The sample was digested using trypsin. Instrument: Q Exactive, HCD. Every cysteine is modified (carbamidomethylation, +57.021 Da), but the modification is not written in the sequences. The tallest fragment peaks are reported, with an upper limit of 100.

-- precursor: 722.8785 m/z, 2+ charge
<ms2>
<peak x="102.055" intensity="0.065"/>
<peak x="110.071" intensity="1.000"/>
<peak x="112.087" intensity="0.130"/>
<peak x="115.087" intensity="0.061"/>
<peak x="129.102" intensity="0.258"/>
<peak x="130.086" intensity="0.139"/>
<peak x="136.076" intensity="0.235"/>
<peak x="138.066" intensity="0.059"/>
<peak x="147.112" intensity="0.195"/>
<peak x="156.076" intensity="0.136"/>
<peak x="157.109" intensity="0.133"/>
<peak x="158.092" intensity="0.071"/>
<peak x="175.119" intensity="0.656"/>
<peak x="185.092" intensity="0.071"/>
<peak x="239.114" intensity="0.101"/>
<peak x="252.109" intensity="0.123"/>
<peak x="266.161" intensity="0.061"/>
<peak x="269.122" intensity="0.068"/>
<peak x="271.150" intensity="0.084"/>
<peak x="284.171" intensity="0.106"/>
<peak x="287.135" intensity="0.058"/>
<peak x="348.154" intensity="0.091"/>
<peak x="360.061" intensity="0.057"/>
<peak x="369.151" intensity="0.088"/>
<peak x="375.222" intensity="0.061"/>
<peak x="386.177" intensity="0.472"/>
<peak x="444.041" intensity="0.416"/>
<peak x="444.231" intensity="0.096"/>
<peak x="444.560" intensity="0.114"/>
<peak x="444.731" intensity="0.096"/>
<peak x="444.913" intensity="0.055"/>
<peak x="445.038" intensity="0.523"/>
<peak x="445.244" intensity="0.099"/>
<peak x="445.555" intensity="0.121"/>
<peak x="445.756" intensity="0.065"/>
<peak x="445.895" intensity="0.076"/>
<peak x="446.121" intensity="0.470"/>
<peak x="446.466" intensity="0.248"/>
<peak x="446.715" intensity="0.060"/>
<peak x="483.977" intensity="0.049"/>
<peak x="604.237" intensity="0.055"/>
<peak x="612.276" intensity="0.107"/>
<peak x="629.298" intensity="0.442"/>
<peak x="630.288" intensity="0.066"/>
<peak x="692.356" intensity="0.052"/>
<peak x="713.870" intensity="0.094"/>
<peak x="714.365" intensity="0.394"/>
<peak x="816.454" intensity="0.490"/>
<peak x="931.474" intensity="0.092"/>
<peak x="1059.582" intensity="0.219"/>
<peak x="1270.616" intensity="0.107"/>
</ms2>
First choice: RNDKDGIAATVER 90%
Calculated mass: 1443.7430 Da
Intensity explained: 39%
Backbone bonds with an ion: 5 of 12
Precursor neutral mass: 1443.742 Da
Annotation: 175.119 (y1), 816.454 (y8), 931.474 (y9), 1059.582 (y10), 271.150 (b2), 386.177 (b3), 629.298 (b5), 157.109 (y1-H2O), 158.092 (y1-NH3), 287.135 (y2-NH3), 369.151 (b3-NH3), 612.276 (b5-NH3), 713.870 (precursor-H2O^2), 714.365 (precursor-NH3^2), 102.055 (imm(E)), 112.087 (imm(R-NH3))